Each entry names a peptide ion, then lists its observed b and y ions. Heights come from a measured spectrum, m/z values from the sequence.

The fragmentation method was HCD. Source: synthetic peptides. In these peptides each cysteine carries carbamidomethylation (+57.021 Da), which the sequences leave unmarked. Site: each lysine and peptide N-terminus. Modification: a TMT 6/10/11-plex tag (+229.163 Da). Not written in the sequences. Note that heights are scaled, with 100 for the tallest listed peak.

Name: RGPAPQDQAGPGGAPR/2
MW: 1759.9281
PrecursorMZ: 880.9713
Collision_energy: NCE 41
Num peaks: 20
175.119 28 y1
272.172 26 y2
343.209 8 y3
386.271 39 b1
400.230 11 y4
443.293 8 b2
540.293 12 b8++
554.305 11 y6
604.323 18 b10++
611.302 14 y13++
681.360 17 b12++
682.363 13 y8
709.871 31 b13++
810.422 100 y9
951.521 80 b7
1150.560 24 y12
1207.638 15 b10
1318.650 22 y14
1375.671 34 y15
1586.824 16 b15

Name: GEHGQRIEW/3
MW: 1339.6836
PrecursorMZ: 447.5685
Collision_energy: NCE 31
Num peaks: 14
205.097 16 y1
277.150 33 b3++
287.192 6 b1
305.661 5 b4++
416.234 100 b2
447.741 39 b6++
463.236 6 y7++
504.283 15 b7++
553.293 7 b3
568.804 56 b8++
603.325 15 y4
610.315 4 b4
731.383 19 y5
788.405 89 y6

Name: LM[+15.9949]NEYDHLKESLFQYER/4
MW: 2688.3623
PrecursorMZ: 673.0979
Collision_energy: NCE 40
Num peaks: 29
175.119 69 y1
304.162 8 y2
343.254 45 b1
467.225 19 y3
490.290 23 b2
560.309 12 y11+++
574.766 10 b7++
583.308 5 b10+++
595.283 24 y4
604.333 32 b3
612.318 4 b11+++
631.308 2 b8++
653.005 2 y13+++
714.888 100 y9++
733.375 27 b4
742.352 48 y5
771.430 87 y10++
839.959 52 y11++
855.436 24 y6
896.439 7 b5
897.473 24 y12++
942.468 43 y7
979.004 11 y13++
1011.465 37 b6
1043.526 2 y14++
1071.510 41 y8
1148.524 2 b7
1428.768 4 y9
1541.853 2 y10